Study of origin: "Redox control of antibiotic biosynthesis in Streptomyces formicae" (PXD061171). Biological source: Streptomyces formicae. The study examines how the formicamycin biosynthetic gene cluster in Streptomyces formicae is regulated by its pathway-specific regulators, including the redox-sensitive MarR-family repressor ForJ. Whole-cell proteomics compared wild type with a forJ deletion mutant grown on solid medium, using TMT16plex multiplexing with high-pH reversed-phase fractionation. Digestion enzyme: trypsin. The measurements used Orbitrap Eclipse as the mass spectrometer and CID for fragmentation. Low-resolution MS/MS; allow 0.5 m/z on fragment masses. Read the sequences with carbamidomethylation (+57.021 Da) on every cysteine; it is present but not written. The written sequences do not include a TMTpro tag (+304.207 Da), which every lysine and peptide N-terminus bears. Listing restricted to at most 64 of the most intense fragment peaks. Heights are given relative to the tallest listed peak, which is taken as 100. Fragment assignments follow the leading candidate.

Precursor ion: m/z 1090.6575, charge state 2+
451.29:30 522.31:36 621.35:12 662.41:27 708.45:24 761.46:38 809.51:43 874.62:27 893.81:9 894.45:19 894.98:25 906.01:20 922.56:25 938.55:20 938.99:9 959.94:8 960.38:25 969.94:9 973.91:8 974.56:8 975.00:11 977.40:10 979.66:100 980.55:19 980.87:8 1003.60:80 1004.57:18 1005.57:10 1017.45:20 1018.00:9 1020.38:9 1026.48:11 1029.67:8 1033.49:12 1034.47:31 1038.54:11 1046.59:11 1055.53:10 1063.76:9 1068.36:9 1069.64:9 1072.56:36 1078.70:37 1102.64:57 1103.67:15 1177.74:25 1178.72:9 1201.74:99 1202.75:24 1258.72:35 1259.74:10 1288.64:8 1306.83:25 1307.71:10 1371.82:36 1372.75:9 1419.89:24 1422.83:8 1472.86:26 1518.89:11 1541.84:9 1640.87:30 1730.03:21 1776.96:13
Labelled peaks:
y1	451.29
y2	522.31
y3	621.35
y4	708.45
y5	809.51
y6	922.56
y7	979.66
y8	1078.70
y9	1177.74
y10	1306.83
y11	1419.89
y12	1518.89
y14	1776.96
b3	662.41
b4	761.46
b5	874.62
b6	1003.60
b7	1102.64
b8	1201.74
b9	1258.72
b10	1371.82
b11	1472.86
b14	1730.03
b12-H2O	1541.84
b13-H2O	1640.87
y7 13C	980.55
b6 13C	1004.57
b7 13C	1103.67
y9 13C	1178.72
b8 13C	1202.75
b9 13C	1259.74
y10 13C	1307.71
b10 13C	1372.75
Hits: {"VEEVLEVVGLTSVAK": 0.99}
Error: +2.0 ppm | Explained intensity: 71% | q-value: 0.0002 | Source protein: Putative ABC transporter ATP-binding protein (KY5_0647, A0A291Q2E5) | Location: 108-122 | Species: Streptomyces formicae | Neutral mass: 2179.300 Da | Order not shown by the fragments: none